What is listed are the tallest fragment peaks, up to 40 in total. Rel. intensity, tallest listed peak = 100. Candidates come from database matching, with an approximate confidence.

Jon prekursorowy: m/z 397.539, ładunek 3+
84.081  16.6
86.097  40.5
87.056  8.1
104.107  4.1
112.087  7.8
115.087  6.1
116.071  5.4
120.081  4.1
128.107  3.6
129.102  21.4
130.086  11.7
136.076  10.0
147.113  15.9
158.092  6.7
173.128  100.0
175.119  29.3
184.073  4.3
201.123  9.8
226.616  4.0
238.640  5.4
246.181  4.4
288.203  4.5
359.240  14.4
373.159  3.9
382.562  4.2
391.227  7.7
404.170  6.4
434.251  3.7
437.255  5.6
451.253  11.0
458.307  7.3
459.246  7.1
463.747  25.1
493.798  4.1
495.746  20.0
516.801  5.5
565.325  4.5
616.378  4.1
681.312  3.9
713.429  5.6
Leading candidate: SLSC(cam)RPPM(ox)VK
P(correct): 90%
PTMs: carbamidomethylation on C4 and oxidation on M8 | Theoretical neutral mass: 1189.5947 Da | Protein: von Willebrand factor (Vwf, F1M957) | Location: 764-773 | Precursor neutral mass: 1189.595 Da
Peak annotations:
y1	147.113
y2	246.181
y8(2+)	495.746
b2	201.123
y1-H2O	129.102
y1-NH3	130.086
y8-CH4SO(2+)	463.747
a2	173.128
internal-SC(cam)R	404.170
Imm-K-NH3	84.081
Imm-L/I	86.097
Imm-R-NH3	112.087

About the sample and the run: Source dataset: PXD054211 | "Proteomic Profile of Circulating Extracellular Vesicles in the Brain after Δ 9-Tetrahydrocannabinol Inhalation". The biological source of the sample is Rattus norvegicus. Recorded for this sample: strain: Wistar; material: cerebrospinal fluid extracellular vesicles; extract: size-exclusion EV isolation, RIPA lysis, tryptic digest. The peptides result from digestion with trypsin. The instrument was Q Exactive HF-X.